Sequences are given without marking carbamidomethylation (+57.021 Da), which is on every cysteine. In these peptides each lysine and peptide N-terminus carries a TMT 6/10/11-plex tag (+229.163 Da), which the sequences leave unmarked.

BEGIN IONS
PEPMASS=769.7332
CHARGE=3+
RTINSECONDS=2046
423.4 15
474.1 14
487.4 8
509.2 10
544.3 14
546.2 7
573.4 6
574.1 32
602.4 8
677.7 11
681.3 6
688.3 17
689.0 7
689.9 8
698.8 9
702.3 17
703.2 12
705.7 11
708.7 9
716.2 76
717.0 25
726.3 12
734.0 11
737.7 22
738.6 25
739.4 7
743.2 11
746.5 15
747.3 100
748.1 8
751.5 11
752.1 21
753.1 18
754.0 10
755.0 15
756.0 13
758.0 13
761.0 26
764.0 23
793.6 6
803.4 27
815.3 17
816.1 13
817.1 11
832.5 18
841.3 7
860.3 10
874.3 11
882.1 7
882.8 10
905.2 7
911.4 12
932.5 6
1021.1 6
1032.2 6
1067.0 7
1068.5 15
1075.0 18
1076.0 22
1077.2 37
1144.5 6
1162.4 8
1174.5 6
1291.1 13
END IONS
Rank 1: KEETAESSGDLGTGPQSR
How sure: 99%
Calculated mass: 2306.1756 Da; Precursor error: +0.9 ppm; Explained intensity: 41%; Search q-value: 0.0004; Stretches of unproven order: K1-E2, S7-D10, G12-T13, P15-S17
Assignments: 747.3 [b10²⁺], 716.2 [b2], 574.1 [b6²⁺], 803.4 [b11²⁺], 717.0 [b2 iso1], 764.0 [precursor-H2O³⁺], 815.3 [y8], 702.3 [y7], 423.4 [b3²⁺], 544.3 [y5], 911.4 [b14²⁺], 509.2 [b5²⁺], 882.8 [b13²⁺], 487.4 [y4], 1067.0 [b17²⁺], 1144.5 [y12-NH3], 681.3 [y14²⁺]

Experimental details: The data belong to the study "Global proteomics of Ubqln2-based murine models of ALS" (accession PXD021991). The study's record names Homo sapiens and Mus musculus. The sample: material: hippocampus; tmt channels: Ubqln2 knockout and wild type littermates mixed; method: TMT10-plex SPS-MS3, Orbitrap Fusion; fraction: 9. The proteins were cleaved with trypsin. Fragmented by CID. MS2 resolution: low (0.5 m/z tolerance).